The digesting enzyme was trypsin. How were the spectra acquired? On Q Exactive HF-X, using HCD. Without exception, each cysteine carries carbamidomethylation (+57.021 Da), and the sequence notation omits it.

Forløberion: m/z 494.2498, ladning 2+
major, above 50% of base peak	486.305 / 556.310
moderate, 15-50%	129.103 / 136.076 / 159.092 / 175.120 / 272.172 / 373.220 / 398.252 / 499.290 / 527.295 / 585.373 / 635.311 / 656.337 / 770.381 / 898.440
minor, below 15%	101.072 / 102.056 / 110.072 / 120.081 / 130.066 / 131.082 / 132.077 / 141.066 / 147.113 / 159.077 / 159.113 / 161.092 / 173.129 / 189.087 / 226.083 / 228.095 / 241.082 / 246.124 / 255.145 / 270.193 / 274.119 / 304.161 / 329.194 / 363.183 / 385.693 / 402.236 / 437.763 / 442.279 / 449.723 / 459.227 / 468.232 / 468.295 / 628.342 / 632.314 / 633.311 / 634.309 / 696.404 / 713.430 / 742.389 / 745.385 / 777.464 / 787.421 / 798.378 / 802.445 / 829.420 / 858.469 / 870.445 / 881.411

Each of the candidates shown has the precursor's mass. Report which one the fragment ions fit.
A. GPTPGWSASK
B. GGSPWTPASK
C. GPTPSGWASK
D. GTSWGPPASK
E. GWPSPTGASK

D, sequence GTSWGPPASK.

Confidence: confident
Labelled peaks:
147.11 → y(1)
402.24 → y(4)
499.29 → y(5)
556.31 → y(6)
742.39 → y(7)
829.42 → y(8)
159.08 → b(2)
129.10 → y(1)-H2O
363.18 → y(7)-NH3++
141.07 → b(2)-H2O
228.10 → b(3)-H2O
131.08 → a(2)
159.09 → immonium W
Probably co-isolated: RLQEENQVITPR, charge 3, m/z 494.94; its peaks: y(1) 175.12, b(2) 270.19, y(2) 272.17, y(3) 373.22, b(3) 398.25, y(4) 486.31, b(4) 527.30, y(5) 585.37, b(5) 656.34, y(6) 713.43, b(6) 770.38, b(7) 898.44